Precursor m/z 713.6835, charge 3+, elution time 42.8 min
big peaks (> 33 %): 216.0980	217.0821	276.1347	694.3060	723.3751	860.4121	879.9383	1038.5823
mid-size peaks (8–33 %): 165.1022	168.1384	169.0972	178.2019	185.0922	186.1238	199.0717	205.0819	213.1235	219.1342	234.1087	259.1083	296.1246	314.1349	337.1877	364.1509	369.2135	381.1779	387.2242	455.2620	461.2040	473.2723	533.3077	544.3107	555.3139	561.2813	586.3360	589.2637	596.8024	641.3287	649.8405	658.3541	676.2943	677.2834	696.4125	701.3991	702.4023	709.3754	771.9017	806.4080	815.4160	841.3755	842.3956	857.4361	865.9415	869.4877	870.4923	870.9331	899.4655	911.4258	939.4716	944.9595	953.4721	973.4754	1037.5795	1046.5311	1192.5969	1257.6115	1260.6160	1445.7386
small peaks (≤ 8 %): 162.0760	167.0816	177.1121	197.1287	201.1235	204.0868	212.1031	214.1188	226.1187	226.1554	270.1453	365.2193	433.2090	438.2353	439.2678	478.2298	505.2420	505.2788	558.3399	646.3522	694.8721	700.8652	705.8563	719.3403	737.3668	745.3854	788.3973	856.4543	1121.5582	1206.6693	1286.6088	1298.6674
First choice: GKTSVANSDPKNVFPSEFQS
Confidence in the match: confident, 99%
Competing matches: none found
Modifications: none
Formula: C93H143N25O33
Precursor error: +0.3 ppm
Explained intensity: 62%
Source protein: Glucose-6-phosphate isomerase (LOC112282436, A9S1G3)
Residues: 552-571
Observed mass: 2138.029 Da
Order not shown by the fragments: G1-K2, T3-V5, P10-V13, Q19-S20
Peak assignments:
m/z 167.0816: internal PS-18
m/z 169.0972: b2-17
m/z 185.0922: internal PS
m/z 186.1238: b2
m/z 214.1188: internal NV
m/z 216.0980: y2-18
m/z 217.0821: y2-17
m/z 226.1554: internal PK
m/z 234.1087: y2
m/z 270.1453: b3-17
m/z 276.1347: internal FQ
m/z 296.1246: internal PSE-18
m/z 314.1349: internal PSE
m/z 364.1509: y3-17
m/z 381.1779: y3
m/z 439.2678: internal PKNV
m/z 455.2620: b5-18
m/z 461.2040: internal FPSE
m/z 473.2723: b5
m/z 544.3107: b6
m/z 586.3360: internal PKNVF
m/z 589.2637: internal PSEFQ
m/z 641.3287: b7-17
m/z 649.8405: b13^2
m/z 658.3541: b7
m/z 676.2943: y6-18
m/z 677.2834: y6-17
m/z 694.3060: y6
m/z 723.3751: b14^2
m/z 745.3854: b8
m/z 771.9017: b15^2
m/z 806.4080: b16-18^2
m/z 815.4160: b16^2
m/z 841.3755: y7
m/z 842.3956: b9-18
m/z 860.4121: b9
m/z 870.9331: b17-18^2
m/z 879.9383: b17^2
m/z 944.9595: b18-17^2
m/z 953.4721: b18^2
m/z 1298.6674: b13
m/z 1445.7386: b14

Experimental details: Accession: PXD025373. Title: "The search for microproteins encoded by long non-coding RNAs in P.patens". Derived from Physcomitrium patens. Peptidomic mass spectrometry of the moss Physcomitrella patens was used to validate translation of small open reading frames predicted in long non-coding RNAs. Experimental condition: material: gametophore; extract: endogenous peptides. Data were acquired on peptides that had not been treated with a protease. Instrument = Q Exactive HF; fragmentation = HCD.